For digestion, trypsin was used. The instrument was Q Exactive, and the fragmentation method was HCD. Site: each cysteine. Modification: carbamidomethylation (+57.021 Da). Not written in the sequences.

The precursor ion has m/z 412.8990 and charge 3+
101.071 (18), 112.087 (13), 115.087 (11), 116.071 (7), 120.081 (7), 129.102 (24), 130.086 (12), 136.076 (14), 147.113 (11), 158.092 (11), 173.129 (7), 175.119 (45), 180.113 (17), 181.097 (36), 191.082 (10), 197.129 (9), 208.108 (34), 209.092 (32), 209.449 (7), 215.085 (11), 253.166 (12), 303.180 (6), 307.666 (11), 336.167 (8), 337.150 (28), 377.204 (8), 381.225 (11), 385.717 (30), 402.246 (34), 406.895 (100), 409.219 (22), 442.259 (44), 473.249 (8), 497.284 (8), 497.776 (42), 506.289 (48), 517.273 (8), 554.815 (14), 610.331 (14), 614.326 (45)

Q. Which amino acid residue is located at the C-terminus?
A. R, arginine.

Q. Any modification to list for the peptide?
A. No modification to report.

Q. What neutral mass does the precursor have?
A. The calculation (m/z − 1.00728) × 3 returns 1235.675 Da.

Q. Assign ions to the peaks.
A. 406.895 is p-18(3+); 506.289 is y8(2+); 614.326 is y5; 175.119 is y1; 442.259 is y7(2+); 497.776 is y8-17(2+); 208.108 is b2-18; 402.246 is y3; 209.092 is b2-17; 385.717 is y6(2+); 337.150 is b3-17; 409.219 is b7-18(2+); 101.071 is a1; 554.815 is y9(2+); 112.087 is imm. R-17; 158.092 is y1-17; 307.666 is y5(2+); 473.249 is b8-18(2+); 497.284 is y8-18(2+); 517.273 is y4; 336.167 is b3-18; 377.204 is y6-17(2+); 303.180 is b5-18(2+)

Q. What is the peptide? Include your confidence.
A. QPQLRPDQVR
How sure: almost certain

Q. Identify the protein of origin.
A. Calponin-homology (CH) domain-containing protein (BOX15_Mlig032423g3, A0A267FWX4), residues 665 to 674 (not unique: other genes encoding it, 5).

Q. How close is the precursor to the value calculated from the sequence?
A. Expected m/z 412.8984; deviation +1.4 ppm.